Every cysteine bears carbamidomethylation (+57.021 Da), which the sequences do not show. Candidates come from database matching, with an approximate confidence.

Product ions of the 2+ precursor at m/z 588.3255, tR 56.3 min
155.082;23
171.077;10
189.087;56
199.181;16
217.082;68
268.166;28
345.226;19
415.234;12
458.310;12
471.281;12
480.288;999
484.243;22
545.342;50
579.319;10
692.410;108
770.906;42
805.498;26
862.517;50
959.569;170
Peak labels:
- y3, 345.226
- y4, 458.310
- y5, 545.342
- y6, 692.410
- y7, 805.498
- y8, 862.517
- y9, 959.569
- y9^2+, 480.288
- b2, 217.082
- b5, 484.243
- y9-H2O^2+, 471.281
- a2, 189.087
- parent-H2O^2+, 579.319
- internal-PG, 155.082
- internal-PGL, 268.166
- internal-PGLF, 415.234
Best candidate: SEPGLFSLGLR, confident
Mods: none; Elemental formula: C53H86N14O16; Matched intensity: 96%; Bond coverage: 7 of 10; Precursor neutral mass: 1174.636 Da; Order taken from the database: S1-E2, G9-R11

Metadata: The sample was sourced from Homo sapiens. Fragmentation by HCD.